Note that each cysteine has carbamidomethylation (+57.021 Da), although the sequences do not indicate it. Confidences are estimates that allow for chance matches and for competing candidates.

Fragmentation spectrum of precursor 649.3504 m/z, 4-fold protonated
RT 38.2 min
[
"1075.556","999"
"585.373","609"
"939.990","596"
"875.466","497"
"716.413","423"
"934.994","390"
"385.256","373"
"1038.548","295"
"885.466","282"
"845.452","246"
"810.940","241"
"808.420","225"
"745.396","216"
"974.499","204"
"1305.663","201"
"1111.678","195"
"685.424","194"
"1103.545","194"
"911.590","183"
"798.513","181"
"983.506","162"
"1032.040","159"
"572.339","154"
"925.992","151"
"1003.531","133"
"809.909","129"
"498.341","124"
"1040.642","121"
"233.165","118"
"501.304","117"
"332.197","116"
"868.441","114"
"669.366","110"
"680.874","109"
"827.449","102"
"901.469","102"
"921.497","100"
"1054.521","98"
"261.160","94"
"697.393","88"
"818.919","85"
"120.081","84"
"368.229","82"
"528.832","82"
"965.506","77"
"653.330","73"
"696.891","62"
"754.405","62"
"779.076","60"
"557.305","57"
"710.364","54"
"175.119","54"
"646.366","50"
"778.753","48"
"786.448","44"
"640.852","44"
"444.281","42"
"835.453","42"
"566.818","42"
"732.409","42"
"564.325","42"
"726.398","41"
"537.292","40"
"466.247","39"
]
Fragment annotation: y19++ at 1075.556, y5+ at 585.373, b17++ at 939.990, b16++ at 875.466, y6+ at 716.413, y16++ at 934.994, y3+ at 385.256, y15++ at 885.466, y7+ at 845.452, b15++ at 810.940, y8+ at 974.499, y9+ at 1103.545, y18++ at 1032.040, y16-H2O++ at 925.992, y17++ at 1003.531, y4+ at 498.341, a2+ at 233.165, b3+ at 332.197, y7-H2O+ at 827.449, b9-H2O+ at 921.497, b2+ at 261.160, b13++ 13C at 697.393, immonium F at 120.081, y3-NH3+ at 368.229, b13++ at 696.891, y1+ at 175.119, b12++ at 646.366, y21+++ at 778.753, b7+ at 726.398
Candidate: LFAISGHVNRPVTVEEEMSIPLR, 99%
Modifications: none
Chemical formula: C115H188N32O34S
Calculated monoisotopic mass: 2593.3686 Da
Explained intensity: 63%
Cleavages seen: 17 of 22
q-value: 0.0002
Source protein: NADH dehydrogenase [ubiquinone] flavoprotein 1, mitochondrial (PPAR00522_LOCUS14001, A0A7S0V3A3)
Neutral mass: 2593.372 Da
Residues whose order the peaks leave open: L1-F2, N9-V12, P21-L22

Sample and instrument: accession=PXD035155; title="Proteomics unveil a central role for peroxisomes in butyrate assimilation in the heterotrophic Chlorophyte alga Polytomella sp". Sampled organism(s): Polytomella sp. SAG 198.80. The sample: strain: SAG 198.80; material: cells; medium: HBP medium with butyrate (1 gC/L); time: exponential growth phase. The proteins were cleaved with trypsin. MS instrument: Q Exactive HF.